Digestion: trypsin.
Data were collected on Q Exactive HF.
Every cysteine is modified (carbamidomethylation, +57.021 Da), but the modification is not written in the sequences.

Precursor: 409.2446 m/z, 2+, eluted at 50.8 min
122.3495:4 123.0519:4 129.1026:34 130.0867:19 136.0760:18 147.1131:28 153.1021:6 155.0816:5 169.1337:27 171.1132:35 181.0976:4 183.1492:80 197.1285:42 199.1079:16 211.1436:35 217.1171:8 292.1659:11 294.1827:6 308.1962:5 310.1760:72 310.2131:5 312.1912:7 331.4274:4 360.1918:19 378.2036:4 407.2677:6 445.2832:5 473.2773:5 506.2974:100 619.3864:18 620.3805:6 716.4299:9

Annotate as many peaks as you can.
129.1026 [y(1)-H2O], 130.0867 [y(1)-NH3], 136.0760 [immonium Y], 147.1131 [y(1)], 169.1337 [PV-CO internal], 171.1132 [a(2)], 181.0976 [b(2)-H2O], 183.1492 [PL-CO internal], 197.1285 [PV internal], 199.1079 [b(2)], 211.1436 [PL internal], 292.1659 [y(2)-H2O], 294.1827 [b(3)-H2O], 308.1962 [PLP internal], 310.1760 [y(2)], 310.2131 [LPV internal], 312.1912 [b(3)], 360.1918 [PVY internal], 407.2677 [PLPV internal], 473.2773 [LPVY internal], 506.2974 [y(4)], 619.3864 [y(5)], 716.4299 [y(6)]

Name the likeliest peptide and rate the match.
1. TPLPVYK (confidence 0.99)

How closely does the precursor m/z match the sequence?
The expected m/z is 409.2445, making the error +0.1 ppm.

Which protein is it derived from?
Peptidase S59 domain-containing protein (KXV57_006714, A0A9P8NP37), residues 631 to 637.

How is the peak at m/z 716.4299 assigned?
The m/z 716.4299 peak is y(6), meaning the last 6 residues (PLPVYK), charge 1+.

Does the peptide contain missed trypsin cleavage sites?
No, none.